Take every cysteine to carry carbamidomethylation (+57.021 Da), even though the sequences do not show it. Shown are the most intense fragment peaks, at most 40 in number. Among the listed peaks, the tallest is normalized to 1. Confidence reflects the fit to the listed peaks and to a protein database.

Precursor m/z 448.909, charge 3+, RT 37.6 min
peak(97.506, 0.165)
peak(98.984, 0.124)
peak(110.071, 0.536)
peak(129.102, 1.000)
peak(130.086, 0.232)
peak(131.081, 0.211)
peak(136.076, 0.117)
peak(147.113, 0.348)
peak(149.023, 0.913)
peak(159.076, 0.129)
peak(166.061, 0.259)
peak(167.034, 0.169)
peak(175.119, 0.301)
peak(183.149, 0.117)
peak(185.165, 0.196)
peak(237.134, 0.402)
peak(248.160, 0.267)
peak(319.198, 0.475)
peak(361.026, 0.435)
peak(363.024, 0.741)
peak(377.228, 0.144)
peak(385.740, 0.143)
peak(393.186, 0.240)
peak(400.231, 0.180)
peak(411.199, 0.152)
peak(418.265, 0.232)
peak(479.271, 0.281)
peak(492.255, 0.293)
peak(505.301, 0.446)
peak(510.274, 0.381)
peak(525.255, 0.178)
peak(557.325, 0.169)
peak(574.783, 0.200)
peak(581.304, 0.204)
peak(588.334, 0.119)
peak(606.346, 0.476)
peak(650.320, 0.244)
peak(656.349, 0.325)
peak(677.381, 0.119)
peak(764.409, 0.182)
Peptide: VHSSVASATSVATK [confident]
PTMs: none; Intensity explained: 56%; Bonds covered: 11 of 13; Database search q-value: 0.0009; Protein match: Ornithine aminotransferase, mitochondrial (OAT, P04181); Location: 18-31; Termini: one end was not made by the enzyme
What each peak is: 147.113: y1; 248.160: y2; 319.198: y3; 418.265: y4; 505.301: y5; 606.346: y6; 677.381: y7; 764.409: y8; 237.134: b2; 411.199: b4; 510.274: b5; 581.304: b6; 129.102: y1-H2O; 130.086: y1-NH3; 588.334: y6-H2O; 393.186: b4-H2O; 492.255: b5-H2O; 650.320: b7-H2O; 131.081: internal-AS-CO; 159.076: internal-AS; 110.071: H immonium

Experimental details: The study's record names Homo sapiens and Mus musculus. The proteins had been digested by trypsin. The spectra were recorded on Q Exactive.